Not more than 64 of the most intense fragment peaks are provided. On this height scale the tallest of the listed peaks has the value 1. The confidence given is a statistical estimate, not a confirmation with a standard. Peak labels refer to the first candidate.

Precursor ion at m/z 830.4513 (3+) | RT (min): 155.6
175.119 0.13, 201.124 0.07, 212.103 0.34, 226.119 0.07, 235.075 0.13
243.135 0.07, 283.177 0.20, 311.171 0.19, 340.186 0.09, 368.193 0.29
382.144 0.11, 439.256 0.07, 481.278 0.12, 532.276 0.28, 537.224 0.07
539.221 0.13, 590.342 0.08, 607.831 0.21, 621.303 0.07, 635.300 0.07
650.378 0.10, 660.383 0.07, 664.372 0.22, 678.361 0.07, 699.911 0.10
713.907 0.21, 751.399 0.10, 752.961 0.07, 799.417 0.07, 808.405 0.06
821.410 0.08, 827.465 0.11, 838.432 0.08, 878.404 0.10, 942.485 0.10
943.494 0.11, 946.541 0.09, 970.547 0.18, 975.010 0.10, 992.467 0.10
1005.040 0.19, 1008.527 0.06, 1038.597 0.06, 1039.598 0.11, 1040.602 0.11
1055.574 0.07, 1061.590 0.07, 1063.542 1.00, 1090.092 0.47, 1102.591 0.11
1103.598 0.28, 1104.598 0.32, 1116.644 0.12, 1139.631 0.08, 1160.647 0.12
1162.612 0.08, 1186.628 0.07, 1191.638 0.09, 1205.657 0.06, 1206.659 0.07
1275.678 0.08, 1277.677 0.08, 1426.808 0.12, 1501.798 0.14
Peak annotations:
m/z 838.43: y7
m/z 1063.54: y9 +PQ
m/z 532.28: y9^2
m/z 1162.61: y10 +V
m/z 1501.80: y13 +PEL
m/z 751.40: y13^2
m/z 1005.04: y17^2
m/z 1061.59: y18^2 +I
m/z 1090.09: y19^2 +G
m/z 1139.63: y20^2 +V
m/z 212.10: b3 +(+26.02)-GGA
m/z 311.17: b4 +V
m/z 368.19: b5 +G
m/z 481.28: b6 +I
m/z 607.83: b12^2
m/z 664.37: b13^2 +L
m/z 1426.81: b14 +V
m/z 713.91: b14^2
m/z 821.41: y7-NH3
m/z 970.55: b10-H2O
m/z 283.18: a4
m/z 201.12: SL internal
m/z 226.12: PQ internal
m/z 243.14: LE internal
m/z 340.19: PEL internal
m/z 439.26: PELV internal
ID: (+26.02)-GGAVGILEKHPELVPQYQSLAEK
How sure: 35%
Runners-up: none close
Neutral mass: 2488.332 Da

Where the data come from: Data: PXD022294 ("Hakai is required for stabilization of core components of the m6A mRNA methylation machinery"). The sample material stems from Drosophila melanogaster. Sample conditions: strain: S2R+; material: cells; genotype: control knockdown (lacZ dsRNA). Proteins were subjected to digestion with trypsin. Run on Q Exactive Plus, fragmented with HCD.